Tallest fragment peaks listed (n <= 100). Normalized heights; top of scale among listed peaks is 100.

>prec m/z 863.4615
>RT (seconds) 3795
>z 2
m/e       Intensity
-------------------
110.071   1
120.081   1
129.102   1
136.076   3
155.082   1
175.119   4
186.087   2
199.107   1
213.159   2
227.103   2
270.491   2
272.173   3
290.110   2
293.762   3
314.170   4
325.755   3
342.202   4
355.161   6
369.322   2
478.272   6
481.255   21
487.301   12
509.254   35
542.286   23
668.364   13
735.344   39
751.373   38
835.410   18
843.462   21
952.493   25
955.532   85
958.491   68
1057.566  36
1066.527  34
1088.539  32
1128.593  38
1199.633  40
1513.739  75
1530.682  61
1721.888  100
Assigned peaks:
y1	175.119
y4	487.301
y8	843.462
y9	958.491
y10	1057.566
y11	1128.593
y12	1199.633
y15	1513.739
b2	213.159
Possible identities:
  VIGQEAAVDAVADAIQR - 0.99
Modifications: none; Calculated monoisotopic mass: 1724.9057 Da; Error: +1.6 ppm; Explained intensity: 34%; Backbone bonds with an ion: 8 of 16; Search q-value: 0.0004; Protein's organism: Chlamydomonas reinhardtii; Measured neutral mass: 1724.908 Da

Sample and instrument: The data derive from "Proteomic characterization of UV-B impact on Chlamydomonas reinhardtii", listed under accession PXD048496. Biological source: Chlamydomonas reinhardtii. Sample details: material: cells, membrane-enriched pellet; treatment: UV-B; time: 16 h; medium: High Salt Medium. Protease: trypsin. These spectra were measured on Q Exactive HF.